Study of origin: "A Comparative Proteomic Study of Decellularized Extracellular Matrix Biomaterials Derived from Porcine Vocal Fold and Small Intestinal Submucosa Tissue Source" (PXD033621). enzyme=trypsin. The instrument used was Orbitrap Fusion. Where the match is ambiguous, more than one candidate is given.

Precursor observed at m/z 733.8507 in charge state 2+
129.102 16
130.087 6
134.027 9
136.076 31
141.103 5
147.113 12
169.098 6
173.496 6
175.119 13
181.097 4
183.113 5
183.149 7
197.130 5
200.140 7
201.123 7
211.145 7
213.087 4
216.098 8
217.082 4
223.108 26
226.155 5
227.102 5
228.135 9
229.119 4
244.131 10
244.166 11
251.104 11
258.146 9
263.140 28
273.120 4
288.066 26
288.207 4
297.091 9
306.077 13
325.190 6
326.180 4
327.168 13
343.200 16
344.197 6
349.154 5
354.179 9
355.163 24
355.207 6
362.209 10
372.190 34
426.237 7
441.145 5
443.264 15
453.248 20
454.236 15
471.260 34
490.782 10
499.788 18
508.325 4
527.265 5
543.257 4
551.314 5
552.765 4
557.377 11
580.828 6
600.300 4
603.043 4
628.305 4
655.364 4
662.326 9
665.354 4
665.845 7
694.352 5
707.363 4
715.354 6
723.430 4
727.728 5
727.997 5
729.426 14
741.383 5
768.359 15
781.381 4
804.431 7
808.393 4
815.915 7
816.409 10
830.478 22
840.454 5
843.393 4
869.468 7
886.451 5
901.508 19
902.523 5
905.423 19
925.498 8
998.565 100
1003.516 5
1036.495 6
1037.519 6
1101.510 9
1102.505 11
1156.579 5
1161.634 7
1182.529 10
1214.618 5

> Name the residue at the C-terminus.
Arginine, i.e. R.

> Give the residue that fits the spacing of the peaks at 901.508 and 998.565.
With a residue mass of 97.053, proline (P) matches the gap of 97.057.

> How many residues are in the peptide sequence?
14 amino acid residues.

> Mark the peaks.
{"y1": 175.119, "y5": 557.377, "y7": 729.426, "y8": 830.478, "y9": 901.508, "y10": 998.565, "y10(2+)": 499.788, "y11": 1161.634, "b3": 306.077, "y10-18(2+)": 490.782, "b3-18": 288.066, "internal PATG": 327.168, "imm. Y": 136.076}

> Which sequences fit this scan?
GSC(cm)YPATGDLLVGR, 0.99

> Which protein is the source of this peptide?
Laminin subunit beta-2 (LAMB2, A0A8D0Q8X1), residues 128 to 141 (not unique: other genes encoding it, 11).